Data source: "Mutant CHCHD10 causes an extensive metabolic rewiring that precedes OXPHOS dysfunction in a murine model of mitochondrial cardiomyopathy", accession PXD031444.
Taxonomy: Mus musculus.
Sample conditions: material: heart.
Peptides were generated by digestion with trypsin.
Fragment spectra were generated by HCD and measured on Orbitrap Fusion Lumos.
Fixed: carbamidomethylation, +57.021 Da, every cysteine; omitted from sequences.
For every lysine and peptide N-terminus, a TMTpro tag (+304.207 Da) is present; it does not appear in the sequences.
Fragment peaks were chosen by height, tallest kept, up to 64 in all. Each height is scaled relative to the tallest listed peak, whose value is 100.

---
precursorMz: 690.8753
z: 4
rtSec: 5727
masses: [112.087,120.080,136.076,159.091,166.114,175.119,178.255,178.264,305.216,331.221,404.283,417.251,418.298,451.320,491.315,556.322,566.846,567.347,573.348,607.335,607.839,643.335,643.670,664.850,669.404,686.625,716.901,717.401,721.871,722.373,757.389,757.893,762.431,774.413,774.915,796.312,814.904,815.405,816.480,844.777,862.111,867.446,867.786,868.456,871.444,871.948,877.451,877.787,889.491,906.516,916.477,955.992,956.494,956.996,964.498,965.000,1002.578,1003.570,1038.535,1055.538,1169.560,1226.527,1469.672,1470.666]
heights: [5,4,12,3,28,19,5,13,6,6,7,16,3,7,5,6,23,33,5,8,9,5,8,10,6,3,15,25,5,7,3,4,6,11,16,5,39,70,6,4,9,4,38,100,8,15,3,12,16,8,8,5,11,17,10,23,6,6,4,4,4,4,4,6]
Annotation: 175.119: y1 +R, 331.221: y2 +R, 166.114: y2++, 573.348: y4 +LE, 906.516: y7 +GYI, 566.846: y9++ +IL, 716.901: y13++, 774.413: y14++ +D, 867.446: y16++ +AD, 964.498: y18++ +PP, 643.335: y18+++, 404.283: b1 +V, 491.315: b2 +S, 417.251: b4++ +WR, 607.335: b8++, 664.850: b9++ +D, 721.871: b11++ +GG, 757.389: b12++ +A, 814.904: b13++ +D, 871.444: b14++ +I, 956.494: b16++ +LG, 556.322: y4-NH3, 669.404: y5-NH3, 889.491: y7-NH3, 1002.578: y8-NH3, 955.992: y18-NH3++, 112.087: immonium R-NH3, 136.076: immonium Y, 159.091: immonium W, 305.216: intact tag, 607.839: b8++ iso1, 643.670: y18+++ iso1, 717.401: y13++ iso1, 722.373: b11++ iso1, 757.893: b12++ iso1, 774.915: y14++ iso1, 815.405: b13++ iso1, 871.948: b14++ iso1, 956.996: b16++ iso1
Possible peptides:
1. VSWRPPADDGGADILGYILERR (almost certain)
Mods: only the fixed ones
Formula: C117[13C]7H195N33[15N]2O36
Share of listed intensity explained: 61%
Cleavages seen: 15 of 21
Protein match: Titin (Ttn, A2ASS6)
Position in protein: 32036-32057
Measured neutral mass: 2759.472 Da
Residues whose order the peaks leave open: W3-R4, A7-D8, Y17-I18, L19-E20